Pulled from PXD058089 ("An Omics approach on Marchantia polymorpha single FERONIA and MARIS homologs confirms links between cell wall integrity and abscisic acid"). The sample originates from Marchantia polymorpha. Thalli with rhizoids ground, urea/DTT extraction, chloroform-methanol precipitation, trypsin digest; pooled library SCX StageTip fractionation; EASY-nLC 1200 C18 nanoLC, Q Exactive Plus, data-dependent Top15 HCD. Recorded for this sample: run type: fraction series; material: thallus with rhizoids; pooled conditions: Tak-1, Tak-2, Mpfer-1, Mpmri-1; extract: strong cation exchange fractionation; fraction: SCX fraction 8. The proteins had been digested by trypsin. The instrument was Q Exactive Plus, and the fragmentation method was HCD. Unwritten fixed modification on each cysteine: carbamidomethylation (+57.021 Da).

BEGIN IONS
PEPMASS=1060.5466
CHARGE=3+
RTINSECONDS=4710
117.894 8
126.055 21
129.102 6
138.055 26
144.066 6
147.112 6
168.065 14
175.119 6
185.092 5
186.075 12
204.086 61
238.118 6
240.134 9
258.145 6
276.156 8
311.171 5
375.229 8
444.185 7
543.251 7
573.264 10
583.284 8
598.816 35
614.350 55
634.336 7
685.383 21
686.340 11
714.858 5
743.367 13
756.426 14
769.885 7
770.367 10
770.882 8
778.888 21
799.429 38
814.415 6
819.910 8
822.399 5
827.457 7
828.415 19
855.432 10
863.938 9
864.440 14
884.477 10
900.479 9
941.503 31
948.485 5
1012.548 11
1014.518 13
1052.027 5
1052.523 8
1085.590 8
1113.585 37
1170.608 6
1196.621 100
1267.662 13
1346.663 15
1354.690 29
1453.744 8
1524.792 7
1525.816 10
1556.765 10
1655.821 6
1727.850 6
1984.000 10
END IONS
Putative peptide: RSVDDLITNVGSGGGGAVAVSAPSAGGAAAPAAVEK
Reliability: high
Molecular formula: C133H223N41O49
Theoretical neutral mass: 3178.6218 Da
Share of listed intensity explained: 74%
Cleavages seen: 25 of 35
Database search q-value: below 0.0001
Matched peaks: 147.11 [y1], 276.16 [y2], 375.23 [y3], 614.35 [y6], 685.38 [y7], 756.43 [y8], 827.46 [y9], 884.48 [y10], 941.50 [y11], 1012.55 [y12], 1196.62 [y14], 598.82 [y14^2], 1267.66 [y15], 634.34 [y15^2], 1354.69 [y16], 1453.74 [y17], 1524.79 [y18], 573.26 [b5], 686.34 [b6], 799.43 [b7], 900.48 [b8], 1014.52 [b9], 1113.59 [b10], 1170.61 [b11], 714.86 [b15^2], 743.37 [b16^2], 1556.77 [b17], 778.89 [b17^2], 1655.82 [b18], 828.42 [b18^2], 863.94 [b19^2], 1984.00 [b22], 129.10 [y1-H2O], 258.15 [y2-H2O], 769.89 [b17-H2O^2], 770.37 [b17-NH3^2], 819.91 [b18-NH3^2], 855.43 [b19-NH3^2], 948.49 [b21-NH3^2], 1085.59 [a10], 185.09 [int. PS], 240.13 [int. AAP], 311.17 [int. AAAP], 864.44 [b19^2+i]